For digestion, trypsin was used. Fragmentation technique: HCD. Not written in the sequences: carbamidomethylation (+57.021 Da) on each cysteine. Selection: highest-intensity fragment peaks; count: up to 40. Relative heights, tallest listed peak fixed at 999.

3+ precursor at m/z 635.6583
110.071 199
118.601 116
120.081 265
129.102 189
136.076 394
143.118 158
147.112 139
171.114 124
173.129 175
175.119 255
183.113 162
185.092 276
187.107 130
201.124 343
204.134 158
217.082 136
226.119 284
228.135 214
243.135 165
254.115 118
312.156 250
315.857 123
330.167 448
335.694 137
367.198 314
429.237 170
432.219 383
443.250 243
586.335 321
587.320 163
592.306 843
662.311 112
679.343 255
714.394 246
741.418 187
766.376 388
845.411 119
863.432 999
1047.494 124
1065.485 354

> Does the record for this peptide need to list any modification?
Nope.

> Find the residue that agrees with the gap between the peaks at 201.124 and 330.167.
Gap of 129.043 observed, consistent with residue mass 129.043 for glutamate (E).

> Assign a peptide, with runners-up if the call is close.
LSELVQAVSDPSSPQYGK (0.99)

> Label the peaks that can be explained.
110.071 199 ?
118.601 116 ?
120.081 265 ?
129.102 189 y1-H2O
136.076 394 Imm-Y
143.118 158 AV-CO internal
147.112 139 y1
171.114 124 AV internal
173.129 175 a2
175.119 255 ?
183.113 162 b2-H2O
185.092 276 PS internal
187.107 130 y2-NH3
201.124 343 b2
204.134 158 y2
217.082 136 SE internal
226.119 284 PQ internal
228.135 214 VQ internal
243.135 165 EL internal
254.115 118 ?
312.156 250 b3-H2O
315.857 123 ?
330.167 448 b3
335.694 137 ?
367.198 314 y3
429.237 170 SELV internal
432.219 383 y8++
443.250 243 b4
586.335 321 ?
587.320 163 ?
592.306 843 y5
662.311 112 y6-NH3
679.343 255 y6
714.394 246 ?
741.418 187 b7
766.376 388 y7
845.411 119 y8-H2O
863.432 999 y8
1047.494 124 ?
1065.485 354 y10

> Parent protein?
Tripeptidyl-peptidase 1 (TPP1, O14773), residues 61 to 78.

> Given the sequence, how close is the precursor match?
theoretical_mz=635.6582; error=+0.2 ppm.

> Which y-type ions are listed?
y1, y2, y3, y5, y6, y7, y8 and y10.